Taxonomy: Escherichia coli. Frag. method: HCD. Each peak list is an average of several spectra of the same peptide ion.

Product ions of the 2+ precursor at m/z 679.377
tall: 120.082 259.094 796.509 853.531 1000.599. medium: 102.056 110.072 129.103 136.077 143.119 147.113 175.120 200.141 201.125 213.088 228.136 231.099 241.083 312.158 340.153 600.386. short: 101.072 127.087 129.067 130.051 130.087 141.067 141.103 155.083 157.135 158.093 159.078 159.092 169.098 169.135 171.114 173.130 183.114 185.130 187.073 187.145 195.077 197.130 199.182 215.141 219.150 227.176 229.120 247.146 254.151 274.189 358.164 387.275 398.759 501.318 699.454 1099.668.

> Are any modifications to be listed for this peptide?
No reportable modification.

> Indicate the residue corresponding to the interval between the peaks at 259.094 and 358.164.
The gap is 99.070, which matches valine (V), residue mass 99.068.

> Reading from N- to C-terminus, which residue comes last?
That is arginine (R).

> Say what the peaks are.
175.120 -> y1+, 274.189 -> y2+, 387.275 -> y3+, 501.318 -> y4+, 600.386 -> y5+, 699.454 -> y6+, 796.509 -> y7+, 398.759 -> y7++, 853.531 -> y8+, 1000.599 -> y9+, 1099.668 -> y10+, 259.094 -> b2+, 358.164 -> b3+, 158.093 -> y1-NH3+, 241.083 -> b2-H2O+, 340.153 -> b3-H2O+, 102.056 -> a1+, 231.099 -> a2+, 127.087 -> internal GP-CO, 155.083 -> internal GP, 169.135 -> internal PV-CO, 197.130 -> internal PV, 200.141 -> internal NL-CO, 201.125 -> internal EV-CO, 219.150 -> internal VF-CO, 228.136 -> internal NL, 229.120 -> internal EV, 247.146 -> internal VF, 254.151 -> internal GPV, 120.082 -> imm F

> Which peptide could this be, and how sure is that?
EEVFGPVVNLVR (99%)

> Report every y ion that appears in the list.
y1, y2, y3, y4, y5, y6, y7, y8, y9 and y10.